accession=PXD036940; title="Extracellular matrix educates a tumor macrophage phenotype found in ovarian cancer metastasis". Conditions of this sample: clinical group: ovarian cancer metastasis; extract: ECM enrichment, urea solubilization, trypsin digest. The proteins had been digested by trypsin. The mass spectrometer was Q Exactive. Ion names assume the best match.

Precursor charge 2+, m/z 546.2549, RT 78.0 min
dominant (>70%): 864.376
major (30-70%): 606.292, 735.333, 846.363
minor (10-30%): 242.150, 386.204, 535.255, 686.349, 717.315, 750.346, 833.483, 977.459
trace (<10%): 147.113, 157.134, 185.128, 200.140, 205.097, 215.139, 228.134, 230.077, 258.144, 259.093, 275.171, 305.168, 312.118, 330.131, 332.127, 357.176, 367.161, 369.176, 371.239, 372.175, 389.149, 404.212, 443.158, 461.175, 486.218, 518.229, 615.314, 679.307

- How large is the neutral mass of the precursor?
  The expression (m/z − 1.00728) × 2 evaluates to 1090.495 Da.

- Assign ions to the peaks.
  147.113 is y(1)+, 200.140 is a(2)+, 228.134 is b(2)+, 258.144 is y(2)-NH3+, 259.093 is int EE, 275.171 is y(2)+, 312.118 is int EEA-H2O, 330.131 is int EEA, 332.127 is int EAM, 357.176 is b(3)+, 372.175 is int LEE, 386.204 is y(3)-H2O+, 389.149 is int MEQ, 404.212 is y(3)+, 486.218 is b(4)+, 518.229 is y(4)-NH3+, 535.255 is y(4)+, 606.292 is y(5)+, 735.333 is y(6)+, 846.363 is y(7)-H2O+, 864.376 is y(7)+, 977.459 is y(8)+

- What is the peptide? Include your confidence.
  {"(carb)-ALEEAMEQK": 0.90}

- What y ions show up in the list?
  y1, y2, y3, y4, y5, y6, y7 and y8.